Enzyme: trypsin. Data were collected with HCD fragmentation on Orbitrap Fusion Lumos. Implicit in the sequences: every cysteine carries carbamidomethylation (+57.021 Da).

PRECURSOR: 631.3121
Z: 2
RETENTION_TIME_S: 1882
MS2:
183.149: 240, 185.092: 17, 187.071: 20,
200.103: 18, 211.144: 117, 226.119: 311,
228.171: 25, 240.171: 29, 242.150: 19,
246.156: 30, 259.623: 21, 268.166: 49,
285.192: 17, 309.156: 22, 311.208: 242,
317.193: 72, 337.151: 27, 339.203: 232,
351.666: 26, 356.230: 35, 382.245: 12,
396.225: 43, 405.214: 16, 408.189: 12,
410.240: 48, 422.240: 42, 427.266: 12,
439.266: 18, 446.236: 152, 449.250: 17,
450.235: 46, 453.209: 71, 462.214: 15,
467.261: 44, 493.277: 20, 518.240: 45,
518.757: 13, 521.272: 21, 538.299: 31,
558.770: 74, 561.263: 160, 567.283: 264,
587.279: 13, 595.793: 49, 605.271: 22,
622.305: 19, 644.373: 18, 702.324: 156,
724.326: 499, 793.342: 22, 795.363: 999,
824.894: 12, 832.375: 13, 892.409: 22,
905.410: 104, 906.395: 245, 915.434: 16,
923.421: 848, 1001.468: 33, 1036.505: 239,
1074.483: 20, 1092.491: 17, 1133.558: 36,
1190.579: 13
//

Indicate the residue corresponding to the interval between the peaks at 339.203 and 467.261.
The distance between the peaks is 128.058, which fits the residue mass of glutamine (Q), 128.059.

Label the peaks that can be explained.
m/z 246.156: y2
m/z 317.193: y3
m/z 446.236: y4
m/z 561.263: y5
m/z 724.326: y6
m/z 795.363: y7
m/z 923.421: y8
m/z 462.214: y8++
m/z 1036.505: y9
m/z 518.757: y9++
m/z 1133.558: y10
m/z 567.283: y10++
m/z 1190.579: y11
m/z 595.793: y11++
m/z 226.119: b3
m/z 339.203: b4
m/z 467.261: b5
m/z 538.299: b6
m/z 905.410: y8-H2O
m/z 906.395: y8-NH3
m/z 453.209: y8-H2O++
m/z 558.770: y10-NH3++
m/z 587.279: y11-NH3++
m/z 449.250: b5-H2O
m/z 450.235: b5-NH3
m/z 521.272: b6-NH3
m/z 311.208: a4
m/z 439.266: a5
m/z 622.305: p-H2O++
m/z 183.149: int PL-CO
m/z 200.103: int QA
m/z 211.144: int PL
m/z 242.150: int LQ
m/z 268.166: int GPL
m/z 396.225: int GPLQ
m/z 410.240: int PLQA

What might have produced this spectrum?
AGPLQAYDEAAR
Reliability: confident, 99%
Also possible: n/a

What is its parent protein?
Peptidase S54 rhomboid domain-containing protein (CTHT_0060150, G0SEY6, Chaetomium thermophilum), residues 294 to 305.

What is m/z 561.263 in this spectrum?
The signal at m/z 561.263 is annotated y5: the last 5 residues (DEAAR), charge 1+.

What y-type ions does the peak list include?
y2, y3, y4, y5, y6, y7, y8, y9, y10 and y11.